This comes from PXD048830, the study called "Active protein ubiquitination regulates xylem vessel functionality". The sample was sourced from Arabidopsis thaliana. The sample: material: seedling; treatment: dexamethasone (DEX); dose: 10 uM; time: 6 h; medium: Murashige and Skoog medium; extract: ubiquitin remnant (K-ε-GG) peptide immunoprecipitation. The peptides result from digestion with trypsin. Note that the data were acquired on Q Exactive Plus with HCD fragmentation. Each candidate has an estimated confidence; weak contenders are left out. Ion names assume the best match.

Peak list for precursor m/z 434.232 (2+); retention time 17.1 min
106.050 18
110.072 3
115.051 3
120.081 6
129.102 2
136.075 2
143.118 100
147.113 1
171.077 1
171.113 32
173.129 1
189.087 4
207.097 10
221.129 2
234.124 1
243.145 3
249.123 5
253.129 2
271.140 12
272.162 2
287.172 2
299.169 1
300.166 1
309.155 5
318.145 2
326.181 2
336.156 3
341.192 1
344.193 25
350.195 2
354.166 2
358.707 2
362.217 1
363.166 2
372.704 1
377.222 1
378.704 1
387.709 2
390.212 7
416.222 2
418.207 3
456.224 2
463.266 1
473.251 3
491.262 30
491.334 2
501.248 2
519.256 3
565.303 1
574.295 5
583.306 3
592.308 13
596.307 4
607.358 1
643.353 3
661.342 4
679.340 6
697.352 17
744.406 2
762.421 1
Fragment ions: y(1) 106.050, immonium F 120.081, a(2) 143.118, b(2) 171.113, y(2)-18 189.087, y(2) 207.097, internal-FT-28 221.129, internal-FT 249.123, b(3) 272.162, internal-TK[GG]-18 326.181, y(3)-18 336.156, internal-TK[GG] 344.193, y(3) 354.166, internal-K[GG]F-28 362.217, b(6)-18^2+ 372.704, internal-K[GG]F 390.212, internal-TK[GG]F-18 473.251, internal-TK[GG]F 491.262, internal-TK[GG]FT 592.308, y(4) 596.307, b(5)-18 643.353, y(5)-18 679.340, y(5) 697.352, b(6)-18 744.406, b(6) 762.421
Sequences that fit:
  AVTK[GG]FTS | secure
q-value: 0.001
Precursor neutral mass: 866.449 Da
Order taken from the database: A1-V2